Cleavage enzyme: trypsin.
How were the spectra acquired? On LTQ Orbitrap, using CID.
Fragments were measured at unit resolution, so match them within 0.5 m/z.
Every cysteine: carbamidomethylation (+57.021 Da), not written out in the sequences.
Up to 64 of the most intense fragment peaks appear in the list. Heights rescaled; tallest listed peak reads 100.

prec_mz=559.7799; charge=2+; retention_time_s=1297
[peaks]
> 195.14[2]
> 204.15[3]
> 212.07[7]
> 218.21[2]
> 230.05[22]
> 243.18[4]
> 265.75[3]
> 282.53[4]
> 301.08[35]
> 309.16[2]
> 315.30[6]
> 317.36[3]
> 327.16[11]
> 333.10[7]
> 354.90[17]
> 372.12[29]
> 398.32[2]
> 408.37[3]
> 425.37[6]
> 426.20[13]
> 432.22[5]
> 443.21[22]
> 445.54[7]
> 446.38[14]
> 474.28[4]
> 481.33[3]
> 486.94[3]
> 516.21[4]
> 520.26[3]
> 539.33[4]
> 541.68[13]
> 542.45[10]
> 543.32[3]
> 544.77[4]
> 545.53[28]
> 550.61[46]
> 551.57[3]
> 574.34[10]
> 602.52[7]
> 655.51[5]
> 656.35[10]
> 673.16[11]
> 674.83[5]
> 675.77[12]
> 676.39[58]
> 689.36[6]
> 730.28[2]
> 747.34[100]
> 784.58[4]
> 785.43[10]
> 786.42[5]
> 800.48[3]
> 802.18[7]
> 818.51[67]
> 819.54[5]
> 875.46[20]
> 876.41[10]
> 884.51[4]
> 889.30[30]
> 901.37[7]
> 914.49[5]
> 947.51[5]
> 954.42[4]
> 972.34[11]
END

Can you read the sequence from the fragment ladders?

With m/z 559.7799 and charge 2+, the precursor has a neutral mass of 1117.545 Da.

We read the y series from the C-terminus, starting from water plus a proton (19.018):
y2 218.21: +199.19 = a gap that may be A + K/Q (this step gives no order)
y3 317.36: +99.15 = V
y4 446.38: +129.02 = E
y5 545.53: +99.15 = V
y6 676.39: +130.86 = M
y7 747.34: +70.95 = A
y8 818.51: +71.17 = A
y9 889.30: +70.79 = A
Gap between the last y ion and the whole peptide (MH+): 229.25 = a gap that may be D + N, or K/Q + T (this step gives no order)

b series | from N-terminus | start H+ (1.007):
b2 230.05: +229.04 = a gap that may be D + N, or K/Q + T (this step gives no order)
b3 301.08: +71.03 = A
b4 372.12: +71.04 = A
b5 443.21: +71.09 = A
b6 574.34: +131.13 = M
b7 673.16: +98.82 = V
b8 802.18: +129.02 = E
b9 901.37: +99.19 = V
b10 972.34: +70.97 = A
Remaining mass between the last b ion and MH+ - H2O: 128.20 = K/Q

Combined: [229.04]AAAMVEVA(K/Q). These steps give only the mass of each gap.

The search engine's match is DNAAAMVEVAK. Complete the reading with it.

Gap 229.04 -> DN (229.070)
The peptide's calculated mass is 1117.544 Da.

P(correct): 99%
Ion assignments: y7 (747.34), y8 (818.51), y6 (676.39), precursor-H2O^2 (550.61), b3 (301.08), y9 (889.30), b4 (372.12), y5 (545.53), b2 (230.05), b5 (443.21), b4-NH3 (354.90), y4 (446.38), b5-NH3 (426.20), b10 (972.34), b7 (673.16), b8-NH3 (785.43), b7-NH3 (656.35), b6 (574.34), b8 (802.18), b9 (901.37), b2-H2O (212.07), y8 iso1 (819.54), b8-NH3 iso1 (786.42), b10-H2O (954.42), y3 (317.36), y8-H2O (800.48), y7-NH3 (730.28), y2 (218.21)